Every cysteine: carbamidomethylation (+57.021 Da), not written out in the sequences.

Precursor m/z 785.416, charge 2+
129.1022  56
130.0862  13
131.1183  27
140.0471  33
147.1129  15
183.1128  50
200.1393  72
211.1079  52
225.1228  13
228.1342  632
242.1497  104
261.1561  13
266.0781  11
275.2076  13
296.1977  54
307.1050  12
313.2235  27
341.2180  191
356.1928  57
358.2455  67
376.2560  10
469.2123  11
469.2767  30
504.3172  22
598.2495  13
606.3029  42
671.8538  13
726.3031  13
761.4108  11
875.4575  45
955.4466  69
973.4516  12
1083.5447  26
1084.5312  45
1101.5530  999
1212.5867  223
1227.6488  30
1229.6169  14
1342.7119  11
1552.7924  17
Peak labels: 147.1129 is y1, 275.2076 is y2, 376.2560 is y3, 504.3172 is y4, 761.4108 is y6, 875.4575 is y7, 1101.5530 is y9, 1229.6169 is y10, 671.8538 is y11^2, 228.1342 is b2, 341.2180 is b3, 469.2767 is b4, 129.1022 is y1-H2O, 130.0862 is y1-NH3, 358.2455 is y3-H2O, 1083.5447 is y9-H2O, 1084.5312 is y9-NH3, 1212.5867 is y10-NH3, 606.3029 is y10-H2O^2, 211.1079 is b2-NH3, 200.1393 is a2, 313.2235 is a3, 242.1497 is int IQ, 356.1928 is int NIQ, 598.2495 is int PENQE, 726.3031 is int PENQEQ
First choice: LNIQPENQEQTKK (confidence 0.99)
Mods: none
Monoisotopic mass: 1568.8158 Da
Protein's organism: Nematostella vectensis
Measured neutral mass: 1568.817 Da
Order not fixed by the main ion series: L1-N2, P5-E6, Q8-E9

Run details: Sample from Nematostella vectensis. The peptides result from digestion with trypsin. The mass spectrometer used for acquisition was Q Exactive. Fragment m/z values are singly charged equivalents where a charge could be assigned, and as recorded otherwise.